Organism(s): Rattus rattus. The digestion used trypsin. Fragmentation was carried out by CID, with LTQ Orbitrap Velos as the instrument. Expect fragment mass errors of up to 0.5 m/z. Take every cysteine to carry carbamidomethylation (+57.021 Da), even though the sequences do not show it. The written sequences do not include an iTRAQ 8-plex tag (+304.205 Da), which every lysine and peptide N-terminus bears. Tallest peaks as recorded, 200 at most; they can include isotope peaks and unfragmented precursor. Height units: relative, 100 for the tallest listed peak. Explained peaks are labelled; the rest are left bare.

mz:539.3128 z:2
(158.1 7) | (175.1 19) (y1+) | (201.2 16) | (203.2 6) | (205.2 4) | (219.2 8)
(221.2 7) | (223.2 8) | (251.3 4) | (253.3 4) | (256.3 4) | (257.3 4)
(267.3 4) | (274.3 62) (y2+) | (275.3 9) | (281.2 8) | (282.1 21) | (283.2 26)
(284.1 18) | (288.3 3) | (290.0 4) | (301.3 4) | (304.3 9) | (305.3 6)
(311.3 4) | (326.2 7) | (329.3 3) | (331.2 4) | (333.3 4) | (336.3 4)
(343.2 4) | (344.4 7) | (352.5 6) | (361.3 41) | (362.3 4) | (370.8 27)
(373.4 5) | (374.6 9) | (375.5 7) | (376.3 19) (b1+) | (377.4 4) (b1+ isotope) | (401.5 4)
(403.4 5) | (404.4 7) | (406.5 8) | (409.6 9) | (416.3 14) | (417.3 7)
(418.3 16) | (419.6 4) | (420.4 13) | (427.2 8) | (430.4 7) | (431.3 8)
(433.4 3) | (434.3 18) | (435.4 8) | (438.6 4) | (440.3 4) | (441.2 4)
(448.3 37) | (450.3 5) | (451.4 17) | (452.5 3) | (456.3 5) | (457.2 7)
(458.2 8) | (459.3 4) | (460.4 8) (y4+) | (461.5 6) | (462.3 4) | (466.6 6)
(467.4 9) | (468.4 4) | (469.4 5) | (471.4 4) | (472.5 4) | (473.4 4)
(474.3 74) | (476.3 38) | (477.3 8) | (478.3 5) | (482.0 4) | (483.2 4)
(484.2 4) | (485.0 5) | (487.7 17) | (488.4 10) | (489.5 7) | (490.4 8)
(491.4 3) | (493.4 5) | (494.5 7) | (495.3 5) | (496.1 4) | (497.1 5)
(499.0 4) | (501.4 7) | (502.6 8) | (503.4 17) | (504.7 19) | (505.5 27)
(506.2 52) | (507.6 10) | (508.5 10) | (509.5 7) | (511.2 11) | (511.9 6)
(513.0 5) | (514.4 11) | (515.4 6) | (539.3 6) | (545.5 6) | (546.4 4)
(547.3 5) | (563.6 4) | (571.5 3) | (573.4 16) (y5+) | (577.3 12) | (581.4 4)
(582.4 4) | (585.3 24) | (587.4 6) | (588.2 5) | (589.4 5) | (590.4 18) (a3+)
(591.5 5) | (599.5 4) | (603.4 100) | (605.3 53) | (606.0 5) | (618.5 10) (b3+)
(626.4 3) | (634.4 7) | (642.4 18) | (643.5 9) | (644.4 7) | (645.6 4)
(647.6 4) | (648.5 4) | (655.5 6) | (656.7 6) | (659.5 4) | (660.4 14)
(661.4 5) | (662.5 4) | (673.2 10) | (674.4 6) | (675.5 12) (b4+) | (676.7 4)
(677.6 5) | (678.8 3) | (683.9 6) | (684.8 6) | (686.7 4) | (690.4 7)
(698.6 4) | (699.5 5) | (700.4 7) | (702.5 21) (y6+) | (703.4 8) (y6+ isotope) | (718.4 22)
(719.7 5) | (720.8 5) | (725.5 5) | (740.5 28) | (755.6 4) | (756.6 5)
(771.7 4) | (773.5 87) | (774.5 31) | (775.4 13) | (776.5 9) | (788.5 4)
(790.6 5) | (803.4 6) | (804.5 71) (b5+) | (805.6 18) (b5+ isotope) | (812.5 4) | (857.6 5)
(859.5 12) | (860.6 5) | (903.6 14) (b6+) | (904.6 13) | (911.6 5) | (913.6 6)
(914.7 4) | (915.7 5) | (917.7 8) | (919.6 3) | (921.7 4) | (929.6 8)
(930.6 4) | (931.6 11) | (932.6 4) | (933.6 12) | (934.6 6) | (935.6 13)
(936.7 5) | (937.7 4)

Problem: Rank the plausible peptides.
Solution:
1. AELGEVR (95%)

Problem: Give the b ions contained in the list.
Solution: b1, b3, b4, b5 and b6.

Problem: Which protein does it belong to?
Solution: Tyrosine-protein phosphatase non-receptor type 23 (Ptpn23, O88902, Rattus norvegicus), residues 316 to 322.